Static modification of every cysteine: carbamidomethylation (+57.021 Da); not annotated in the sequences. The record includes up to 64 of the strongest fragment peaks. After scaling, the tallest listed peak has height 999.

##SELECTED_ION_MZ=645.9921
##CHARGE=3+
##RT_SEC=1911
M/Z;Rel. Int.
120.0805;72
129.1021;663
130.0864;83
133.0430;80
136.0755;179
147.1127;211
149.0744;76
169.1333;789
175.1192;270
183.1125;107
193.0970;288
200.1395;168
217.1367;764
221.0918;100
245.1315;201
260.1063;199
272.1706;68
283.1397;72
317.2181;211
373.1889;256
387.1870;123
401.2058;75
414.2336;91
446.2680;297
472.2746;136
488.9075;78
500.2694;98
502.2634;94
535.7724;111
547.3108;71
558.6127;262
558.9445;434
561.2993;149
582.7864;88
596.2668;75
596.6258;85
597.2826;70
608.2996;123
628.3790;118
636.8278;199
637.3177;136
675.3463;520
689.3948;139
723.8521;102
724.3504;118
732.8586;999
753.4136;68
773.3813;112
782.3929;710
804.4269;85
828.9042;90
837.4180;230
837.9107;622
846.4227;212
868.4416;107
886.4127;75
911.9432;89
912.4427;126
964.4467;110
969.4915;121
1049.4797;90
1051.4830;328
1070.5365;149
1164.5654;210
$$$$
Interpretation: LMQVN(deam)GKLSCDKDATVR - near certain
PTMs: deamidation on N5 | Elemental formula: C79H138N24O28S2 | Calculated monoisotopic mass: 1934.9554 Da | Mass error: -0.5 ppm | Share of listed intensity explained: 56% | Bonds covered: 13 of 16 | Species: Dicentrarchus labrax
Fragment ions:
133.0430  imm C(cam)
175.1192  y1
217.1367  a2
245.1315  b2
260.1063  MQ internal
373.1889  b3
387.1870  DATV internal
414.2336  N(deam)GKL internal
446.2680  y4
561.2993  y5
582.7864  y10++
608.2996  y16+++
675.3463  y12++
689.3948  y6
723.8521  y13-H2O++
724.3504  y13-NH3++
732.8586  y13++
773.3813  y14-H2O++
782.3929  y14++
804.4269  y7
837.4180  y15-H2O++
837.9107  y15-NH3++
846.4227  y15++
911.9432  y16++
912.4427  y16++ M+1
964.4467  y8
1051.4830  y9
1164.5654  y10

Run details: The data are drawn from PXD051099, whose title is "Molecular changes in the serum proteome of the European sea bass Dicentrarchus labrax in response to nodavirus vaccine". Sample: Dicentrarchus labrax. The study characterises the serum proteome of European sea bass by shotgun proteomics and compares serum from fish vaccinated against red-spotted grouper nervous necrosis nodavirus (RGNNV) with serum from unvaccinated fish. The sample: material: blood serum. The proteins underwent trypsin digestion. Spectrometer: Orbitrap Exploris 480.